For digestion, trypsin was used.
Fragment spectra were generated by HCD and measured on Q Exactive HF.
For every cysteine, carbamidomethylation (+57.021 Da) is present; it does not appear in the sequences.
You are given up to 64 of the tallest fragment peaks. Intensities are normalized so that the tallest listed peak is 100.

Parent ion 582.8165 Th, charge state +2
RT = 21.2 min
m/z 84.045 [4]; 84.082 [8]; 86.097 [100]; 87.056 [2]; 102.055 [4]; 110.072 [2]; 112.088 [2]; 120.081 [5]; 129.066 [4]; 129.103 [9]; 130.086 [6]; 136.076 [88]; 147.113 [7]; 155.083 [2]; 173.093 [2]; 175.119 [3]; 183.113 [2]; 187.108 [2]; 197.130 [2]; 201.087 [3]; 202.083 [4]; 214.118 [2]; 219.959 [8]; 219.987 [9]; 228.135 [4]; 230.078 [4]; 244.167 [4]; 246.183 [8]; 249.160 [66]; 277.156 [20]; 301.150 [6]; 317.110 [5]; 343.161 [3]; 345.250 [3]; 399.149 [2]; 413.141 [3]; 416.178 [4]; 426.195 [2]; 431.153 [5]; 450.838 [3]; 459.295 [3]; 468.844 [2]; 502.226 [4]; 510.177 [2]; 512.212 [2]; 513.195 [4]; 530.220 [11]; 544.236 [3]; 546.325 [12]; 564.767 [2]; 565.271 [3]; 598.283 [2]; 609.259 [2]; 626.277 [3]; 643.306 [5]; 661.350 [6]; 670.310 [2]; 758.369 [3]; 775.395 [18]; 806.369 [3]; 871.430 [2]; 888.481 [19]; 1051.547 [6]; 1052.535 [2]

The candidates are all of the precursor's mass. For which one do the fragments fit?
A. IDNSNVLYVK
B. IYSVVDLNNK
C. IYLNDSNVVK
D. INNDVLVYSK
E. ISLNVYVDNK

Candidate C.

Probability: 0.99
Ions assigned:
84.082 imm K-17
86.097 imm L/I
87.056 imm N
129.103 y1-18
130.086 y1-17
136.076 imm Y
147.113 y1
202.083 internal-SN
214.118 internal-NV
228.135 internal-LN
230.078 internal-ND
246.183 y2
249.160 a2
277.156 b2
301.150 internal-SNV
317.110 internal-NDS
343.161 internal-LND
345.250 y3
416.178 internal-DSNV
431.153 internal-NDSN
459.295 y4
546.325 y5
661.350 y6
758.369 y7-17
775.395 y7
888.481 y8
1051.547 y9